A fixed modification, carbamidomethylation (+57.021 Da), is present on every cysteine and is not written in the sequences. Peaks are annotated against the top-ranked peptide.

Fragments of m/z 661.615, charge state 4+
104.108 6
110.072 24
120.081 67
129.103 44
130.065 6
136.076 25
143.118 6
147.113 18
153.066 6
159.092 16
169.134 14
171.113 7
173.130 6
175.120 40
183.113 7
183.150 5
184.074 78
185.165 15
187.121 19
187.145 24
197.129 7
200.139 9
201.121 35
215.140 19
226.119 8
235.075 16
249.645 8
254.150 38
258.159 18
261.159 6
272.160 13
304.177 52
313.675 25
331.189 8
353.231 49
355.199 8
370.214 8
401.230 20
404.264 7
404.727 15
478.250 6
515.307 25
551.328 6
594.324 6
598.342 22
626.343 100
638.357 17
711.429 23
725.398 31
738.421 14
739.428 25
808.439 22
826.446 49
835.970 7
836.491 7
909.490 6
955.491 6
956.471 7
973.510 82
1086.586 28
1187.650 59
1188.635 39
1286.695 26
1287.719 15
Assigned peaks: y(1) +R at 175.120, y(3) +TK at 404.264, y(4) +F at 551.328, y(5) +S at 638.357, y(6) +S at 725.398, y(10) at 1187.650, y(10)^2+ at 594.324, y(11) +V at 1286.695, b(2) +RF at 304.177, b(3) +P at 401.230, b(3)^2+ at 201.121, b(4)^2+ +P at 249.645, b(5) +Q at 626.343, b(5)^2+ at 313.675, b(6) +L at 739.428, b(6)^2+ at 370.214, b(7) +S at 826.446, b(8) +M[+15.9949] at 973.510, b(9) +L at 1086.586, b(15)^2+ at 835.970, b(16)^2+ +F at 909.490, b(7)-H2O at 808.439, b(7)-H2O^2+ at 404.727, b(8)-H2O at 955.491, b(8)-NH3 at 956.471, b(8)-H2O^2+ at 478.250, a(6) at 711.429, internal-LG-CO at 143.118, internal-LG at 171.113, internal-TL-CO at 187.145, internal-TL-H2O at 197.129, internal-TL at 215.140, internal-PQ at 226.119, internal-SM[+15.9949] at 235.075, internal-LGT-H2O at 254.150, internal-IF at 261.159, internal-LGT at 272.160, immonium F at 120.081
Suggested sequence: RFPPQLSM[+15.9949]LGTLVTIFTSSFTKR, 99%
Modifications: oxidation on M8 | Elemental formula: C121H195N31O33S | Monoisotopic mass: 2642.4254 Da | Intensity explained: 65% | Bond coverage: 17 of 22 | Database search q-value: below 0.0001 | Taxon: Neurospora crassa

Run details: organism=Neurospora crassa. Experimental condition: strain: FGSC 2489; genotype: wild type; medium: Vogel's salts, pre-grown on 2% sucrose; treatment: D-xylose; dose: 2 mM; time: 2 minute. Peptides were produced with trypsin as the protease. Data were collected on Q Exactive.